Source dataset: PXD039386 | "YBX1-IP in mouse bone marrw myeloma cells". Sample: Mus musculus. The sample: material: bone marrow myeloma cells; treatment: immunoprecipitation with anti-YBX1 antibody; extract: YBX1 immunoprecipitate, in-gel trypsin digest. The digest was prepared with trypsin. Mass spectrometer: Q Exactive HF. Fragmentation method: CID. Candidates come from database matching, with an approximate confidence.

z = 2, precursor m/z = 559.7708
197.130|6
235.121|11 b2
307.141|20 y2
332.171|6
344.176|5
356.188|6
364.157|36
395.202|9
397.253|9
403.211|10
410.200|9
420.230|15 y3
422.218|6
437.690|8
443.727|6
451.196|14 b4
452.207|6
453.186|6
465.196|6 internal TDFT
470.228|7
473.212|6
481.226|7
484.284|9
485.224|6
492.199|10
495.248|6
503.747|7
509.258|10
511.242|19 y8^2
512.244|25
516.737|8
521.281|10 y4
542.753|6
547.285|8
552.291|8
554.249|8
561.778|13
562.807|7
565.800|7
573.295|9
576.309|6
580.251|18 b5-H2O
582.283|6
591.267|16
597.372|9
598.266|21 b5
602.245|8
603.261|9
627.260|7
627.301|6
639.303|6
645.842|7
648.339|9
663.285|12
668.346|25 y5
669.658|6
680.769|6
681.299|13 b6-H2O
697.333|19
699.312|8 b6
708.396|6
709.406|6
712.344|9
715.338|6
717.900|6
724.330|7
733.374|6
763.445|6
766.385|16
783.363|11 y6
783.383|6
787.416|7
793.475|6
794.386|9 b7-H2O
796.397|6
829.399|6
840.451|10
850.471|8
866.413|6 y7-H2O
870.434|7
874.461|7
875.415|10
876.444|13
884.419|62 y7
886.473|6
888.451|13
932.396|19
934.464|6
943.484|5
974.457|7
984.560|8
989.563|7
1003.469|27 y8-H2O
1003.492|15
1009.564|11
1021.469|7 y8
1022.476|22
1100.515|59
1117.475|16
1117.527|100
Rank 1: PHTDFTLC(+57.02)K 99%
Formula: C49H75N13O15S
Monoisotopic mass: 1117.5226 Da
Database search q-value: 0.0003
From protein: Eukaryotic translation initiation factor 3 subunit K (Eif3k, Q9DBZ5)
Protein positions: 78-86
Observed mass: 1117.527 Da
Termini: one end was not made by the enzyme